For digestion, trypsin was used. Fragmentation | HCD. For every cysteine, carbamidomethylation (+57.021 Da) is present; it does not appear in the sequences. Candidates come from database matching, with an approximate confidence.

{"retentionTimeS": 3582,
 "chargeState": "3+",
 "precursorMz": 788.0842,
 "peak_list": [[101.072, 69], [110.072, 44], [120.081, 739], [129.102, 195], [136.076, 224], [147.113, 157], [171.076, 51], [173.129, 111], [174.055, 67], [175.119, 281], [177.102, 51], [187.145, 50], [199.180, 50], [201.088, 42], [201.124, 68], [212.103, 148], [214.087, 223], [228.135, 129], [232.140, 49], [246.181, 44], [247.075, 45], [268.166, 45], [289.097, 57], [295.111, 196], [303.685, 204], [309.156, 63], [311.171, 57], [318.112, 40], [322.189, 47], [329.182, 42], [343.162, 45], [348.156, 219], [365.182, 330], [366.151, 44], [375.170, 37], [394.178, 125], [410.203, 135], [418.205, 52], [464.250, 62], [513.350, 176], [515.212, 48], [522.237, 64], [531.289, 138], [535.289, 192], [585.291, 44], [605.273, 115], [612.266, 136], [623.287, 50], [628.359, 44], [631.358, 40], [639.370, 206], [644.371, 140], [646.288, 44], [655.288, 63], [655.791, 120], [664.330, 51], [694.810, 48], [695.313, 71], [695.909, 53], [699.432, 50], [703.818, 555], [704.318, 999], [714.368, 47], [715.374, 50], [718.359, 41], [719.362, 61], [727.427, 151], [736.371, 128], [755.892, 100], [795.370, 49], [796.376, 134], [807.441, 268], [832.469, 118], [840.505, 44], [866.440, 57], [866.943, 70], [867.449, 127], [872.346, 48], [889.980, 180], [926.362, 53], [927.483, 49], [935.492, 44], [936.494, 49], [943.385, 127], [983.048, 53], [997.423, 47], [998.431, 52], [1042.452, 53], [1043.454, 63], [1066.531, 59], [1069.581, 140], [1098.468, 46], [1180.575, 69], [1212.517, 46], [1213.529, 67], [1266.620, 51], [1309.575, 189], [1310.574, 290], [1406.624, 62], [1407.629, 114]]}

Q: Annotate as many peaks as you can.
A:
y1	175.12
y3	418.21
y4	531.29
y5	644.37
y6	807.44
y7	935.49
y8	1066.53
y9	1180.58
b5	628.36
b6	727.43
b7	840.51
b9	1069.58
b9^2+	535.29
b12^2+	714.37
b4-H2O^2+	232.14
a6	699.43
internal IND	343.16
imm Q	101.07
imm F	120.08
imm Y	136.08
y7 M+1	936.49

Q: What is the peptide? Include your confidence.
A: LRNPFVINDLNMQYLIQDR
Reliability: firm